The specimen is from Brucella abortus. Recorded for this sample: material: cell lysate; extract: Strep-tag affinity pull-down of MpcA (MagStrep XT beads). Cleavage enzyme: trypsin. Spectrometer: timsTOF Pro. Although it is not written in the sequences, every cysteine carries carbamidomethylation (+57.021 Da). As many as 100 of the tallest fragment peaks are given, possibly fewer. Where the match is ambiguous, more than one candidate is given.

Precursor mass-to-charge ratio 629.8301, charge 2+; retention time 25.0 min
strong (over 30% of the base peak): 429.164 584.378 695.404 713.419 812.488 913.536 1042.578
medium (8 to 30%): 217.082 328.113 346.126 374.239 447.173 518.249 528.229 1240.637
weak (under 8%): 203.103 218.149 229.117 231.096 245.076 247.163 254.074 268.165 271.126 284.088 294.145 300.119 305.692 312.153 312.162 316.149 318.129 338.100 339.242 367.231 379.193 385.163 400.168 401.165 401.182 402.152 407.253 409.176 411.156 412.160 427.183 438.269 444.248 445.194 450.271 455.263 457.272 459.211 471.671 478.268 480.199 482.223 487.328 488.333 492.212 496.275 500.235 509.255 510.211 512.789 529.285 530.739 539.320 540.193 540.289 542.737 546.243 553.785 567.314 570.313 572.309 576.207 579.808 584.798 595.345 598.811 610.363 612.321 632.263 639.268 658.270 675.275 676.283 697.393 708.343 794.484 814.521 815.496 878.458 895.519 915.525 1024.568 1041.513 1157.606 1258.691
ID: TDETVEPLGVAK
Estimated confidence: very high, 99%
Lower-ranked matches: none found
Modified residues: none
Chemical formula: C54H91N13O21
Calculated mass: 1257.6452 Da
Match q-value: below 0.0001
From protein: Electron transfer flavoprotein subunit beta (etfB, Q57AT3)
Position in protein: 88-99
Protein's organism: Brucella abortus
Neutral mass: 1257.646 Da
Stretches of unproven order: G9-V10, A11-K12
Peak assignments: 203.103 is internal-ET-CO, 217.082 is b2, 218.149 is y2, 229.117 is internal-VE, 231.096 is internal-ET, 245.076 is internal-DE, 268.165 is internal-PLG, 318.129 is a3, 328.113 is b3-H2O, 346.126 is b3, 374.239 is y4, 429.164 is b4-H2O, 438.269 is internal-PLGVA, 445.194 is internal-DETV, 447.173 is b4, 457.272 is y9++, 459.211 is internal-ETVE, 487.328 is y5, 512.789 is y10-H2O++, 518.249 is a5, 528.229 is b5-H2O, 546.243 is b5, 584.378 is y6, 695.404 is y7-H2O, 713.419 is y7, 794.484 is y8-H2O, 812.488 is y8, 895.519 is y9-H2O, 913.536 is y9, 1024.568 is y10-H2O, 1041.513 is b10, 1042.578 is y10, 1157.606 is y11